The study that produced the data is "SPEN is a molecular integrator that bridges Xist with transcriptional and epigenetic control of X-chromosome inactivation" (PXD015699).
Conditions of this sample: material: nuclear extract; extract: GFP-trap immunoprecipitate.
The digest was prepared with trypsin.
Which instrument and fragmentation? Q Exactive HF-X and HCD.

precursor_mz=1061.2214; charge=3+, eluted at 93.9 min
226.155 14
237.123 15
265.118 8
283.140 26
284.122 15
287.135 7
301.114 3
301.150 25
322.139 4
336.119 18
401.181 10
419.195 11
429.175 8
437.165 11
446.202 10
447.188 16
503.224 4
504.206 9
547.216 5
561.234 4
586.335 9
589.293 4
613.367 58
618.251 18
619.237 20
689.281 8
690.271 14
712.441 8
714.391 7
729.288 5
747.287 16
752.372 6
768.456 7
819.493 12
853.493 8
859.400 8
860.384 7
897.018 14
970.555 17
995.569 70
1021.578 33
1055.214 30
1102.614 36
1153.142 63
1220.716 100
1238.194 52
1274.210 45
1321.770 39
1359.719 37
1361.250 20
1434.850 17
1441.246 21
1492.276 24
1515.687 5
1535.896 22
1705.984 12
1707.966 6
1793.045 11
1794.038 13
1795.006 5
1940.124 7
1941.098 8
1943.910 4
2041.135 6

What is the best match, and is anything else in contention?
QATYGDAGLTYTFSGLTLTPKPWVPVLER
Confidence: almost certain
Close rivals: n/a

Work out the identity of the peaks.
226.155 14 internal-PK
237.123 15 internal-TY-CO
265.118 8 internal-TY
283.140 26 b3-H2O
284.122 15 b3-NH3
287.135 7 y2-NH3
301.114 3 internal-GDAG
301.150 25 b3
322.139 4 internal-TYG
336.119 18 internal-YGD
401.181 10 none
419.195 11 none
429.175 8 none
437.165 11 internal-TYGD
446.202 10 b4-H2O
447.188 16 b4-NH3
503.224 4 b5-H2O
504.206 9 b5-NH3
547.216 5 none
561.234 4 none
586.335 9 none
589.293 4 none
613.367 58 y5
618.251 18 b6-H2O
619.237 20 b6-NH3
689.281 8 b7-H2O
690.271 14 b7-NH3
712.441 8 y6
714.391 7 none
729.288 5 none
747.287 16 b8-NH3
752.372 6 none
768.456 7 y13++
819.493 12 none
853.493 8 y15++
859.400 8 b9-H2O
860.384 7 b9-NH3
897.018 14 y16++
970.555 17 y17++
995.569 70 y8
1021.578 33 none
1055.214 30 precursor-H2O+++
1102.614 36 y19++
1153.142 63 y20++
1220.716 100 y10
1238.194 52 y22++
1274.210 45 none
1321.770 39 y11
1359.719 37 y25++
1361.250 20 none
1434.850 17 y12
1441.246 21 y26++
1492.276 24 none
1515.687 5 b15-H2O
1535.896 22 y13
1705.984 12 y15
1707.966 6 none
1793.045 11 y16
1794.038 13 y16 M+1
1795.006 5 none
1940.124 7 y17
1941.098 8 none
1943.910 4 b19-H2O
2041.135 6 y18

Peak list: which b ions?
b3.

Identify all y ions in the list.
y5, y6, y8, y10, y11, y12, y13, y15, y16, y17, y18, y19, y20, y22, y25 and y26.

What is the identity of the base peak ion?
m/z 1220.716 is labelled y10, which refers to the last 10 residues (PKPWVPVLER), charge 1+.

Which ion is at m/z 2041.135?
m/z 2041.135 is y18: the last 18 residues (TFSGLTLTPKPWVPVLER), charge 1+.